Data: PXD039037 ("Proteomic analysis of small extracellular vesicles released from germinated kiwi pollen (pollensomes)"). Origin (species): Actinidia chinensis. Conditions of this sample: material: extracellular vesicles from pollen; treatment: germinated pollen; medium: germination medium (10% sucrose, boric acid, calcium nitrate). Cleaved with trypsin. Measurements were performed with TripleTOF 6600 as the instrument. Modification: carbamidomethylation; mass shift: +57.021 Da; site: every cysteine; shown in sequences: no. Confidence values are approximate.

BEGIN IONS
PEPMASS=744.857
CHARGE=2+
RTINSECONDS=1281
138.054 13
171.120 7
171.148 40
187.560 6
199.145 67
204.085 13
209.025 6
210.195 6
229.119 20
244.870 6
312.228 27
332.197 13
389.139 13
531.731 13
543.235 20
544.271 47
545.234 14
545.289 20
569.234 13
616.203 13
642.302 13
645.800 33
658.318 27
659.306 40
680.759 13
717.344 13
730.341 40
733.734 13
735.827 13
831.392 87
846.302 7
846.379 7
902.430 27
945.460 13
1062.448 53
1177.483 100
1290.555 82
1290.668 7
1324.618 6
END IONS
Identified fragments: 332.197 [y3 +GQK], 544.271 [y5 +PD], 659.306 [y6 +D], 730.341 [y7 +A], 831.392 [y8 +T], 902.430 [y9 +A], 1062.448 [y10 +C], 531.731 [y10^2+], 1177.483 [y11 +D], 1290.555 [y12 +I], 199.145 [b2 +VV], 312.228 [b3 +I], 658.318 [b6 +DCA], 171.148 [a2], 229.119 [int(ID)]
Potential peptides:
  VVIDCATADPDGQK (prob. 99%)
Modified residues: only the fixed ones
Formula: C61H101N17O24S
Bond coverage: 9 of 13
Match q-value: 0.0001
Source protein: ATP citrate synthase (CEY00_Acc08173, A0A2R6REA0)
Location: 319-332
Organism: Actinidia chinensis